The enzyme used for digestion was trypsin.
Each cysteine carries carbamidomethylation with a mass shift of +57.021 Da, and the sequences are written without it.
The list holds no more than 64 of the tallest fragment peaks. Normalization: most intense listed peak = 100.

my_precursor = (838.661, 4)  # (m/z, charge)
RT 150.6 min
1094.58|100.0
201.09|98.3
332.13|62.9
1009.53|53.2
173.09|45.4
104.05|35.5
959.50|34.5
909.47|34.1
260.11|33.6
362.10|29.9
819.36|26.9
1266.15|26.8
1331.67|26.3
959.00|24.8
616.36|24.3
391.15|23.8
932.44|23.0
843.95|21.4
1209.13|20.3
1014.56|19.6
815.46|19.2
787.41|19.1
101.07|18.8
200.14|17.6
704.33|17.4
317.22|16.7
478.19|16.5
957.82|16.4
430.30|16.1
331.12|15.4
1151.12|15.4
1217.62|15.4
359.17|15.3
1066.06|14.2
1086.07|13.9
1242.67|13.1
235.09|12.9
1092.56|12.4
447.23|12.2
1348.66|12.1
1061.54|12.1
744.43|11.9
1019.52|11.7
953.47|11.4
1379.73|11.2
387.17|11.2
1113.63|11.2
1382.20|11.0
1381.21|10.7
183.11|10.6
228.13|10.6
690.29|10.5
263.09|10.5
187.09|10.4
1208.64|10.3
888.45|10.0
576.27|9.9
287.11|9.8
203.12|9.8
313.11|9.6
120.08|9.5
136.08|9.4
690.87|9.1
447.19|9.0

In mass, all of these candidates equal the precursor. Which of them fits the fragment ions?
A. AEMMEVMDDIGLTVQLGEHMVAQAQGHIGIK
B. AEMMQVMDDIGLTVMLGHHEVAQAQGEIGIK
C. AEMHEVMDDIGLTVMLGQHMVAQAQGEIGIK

B: AEMMQVMDDIGLTVMLGHHEVAQAQGEIGIK.

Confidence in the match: very strong
Marked peaks:
101.07	imm(Q)
104.05	imm(M)
173.09	a2
200.14	internal QV-CO
201.09	b2
228.13	internal QV
235.09	internal MM-CO
260.11	internal MQ
263.09	internal MM
317.22	y3
332.13	b3
359.17	internal MQV
362.10	internal MDD
391.15	internal MMQ
430.30	y4
616.36	y6
690.29	b6
744.43	y7
787.41	y15 2+
815.46	y8
843.95	y16 2+
909.47	y17 2+
959.00	y18 2+
959.50	y18 2+ 13C
1009.53	y19 2+
1014.56	y10
1066.06	y20 2+
1086.07	y21-NH3 2+
1094.58	y21 2+
1113.63	y11
1151.12	y22 2+
1208.64	y23 2+
1209.13	y23 2+ 13C
1242.67	y12
1266.15	y24 2+
1331.67	y25 2+
1379.73	y13
1381.21	y26 2+